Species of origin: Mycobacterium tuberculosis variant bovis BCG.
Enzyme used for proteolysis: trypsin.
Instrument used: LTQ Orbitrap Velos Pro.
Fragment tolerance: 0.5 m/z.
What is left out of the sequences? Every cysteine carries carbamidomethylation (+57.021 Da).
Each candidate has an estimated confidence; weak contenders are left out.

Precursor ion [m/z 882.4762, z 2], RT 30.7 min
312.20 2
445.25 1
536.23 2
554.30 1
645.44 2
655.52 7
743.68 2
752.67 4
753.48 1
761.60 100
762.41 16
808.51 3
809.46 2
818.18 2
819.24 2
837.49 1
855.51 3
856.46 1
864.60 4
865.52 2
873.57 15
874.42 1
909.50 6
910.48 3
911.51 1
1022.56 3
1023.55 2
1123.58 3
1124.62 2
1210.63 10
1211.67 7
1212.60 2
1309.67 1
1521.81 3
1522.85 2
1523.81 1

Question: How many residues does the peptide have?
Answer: Residues: 16.

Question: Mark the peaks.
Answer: {"645.44": "y6", "808.51": "y7 +Y", "909.50": "y8 +T", "1022.56": "y9 +L", "1123.58": "y10 +T", "1210.63": "y11 +S", "655.52": "y12++ +V", "1521.81": "y14 +PD", "761.60": "y14++", "818.18": "y15++ +I", "554.30": "b5", "855.51": "b8 +STL", "536.23": "b5-H2O", "312.20": "a3", "873.57": "precursor-H2O++", "809.46": "y7 isotope", "856.46": "b8 isotope", "910.48": "y8 isotope", "1023.55": "y9 isotope", "1124.62": "y10 isotope", "1211.67": "y11 isotope", "1522.85": "y14 isotope"}

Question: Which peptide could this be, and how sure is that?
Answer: EIPDVSTLTYAEAVKK - almost certain, 99%

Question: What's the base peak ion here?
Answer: That's y14++ at m/z 761.60, in other words the last 14 residues (PDVSTLTYAEAVKK), charge 2+.

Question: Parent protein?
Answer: Serine/threonine-protein kinase PknB (pknB, P9WI81), residues 428 to 443.

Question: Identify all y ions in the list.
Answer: y6, y7, y8, y9, y10, y11, y12, y14 and y15.

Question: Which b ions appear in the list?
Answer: b5 and b8.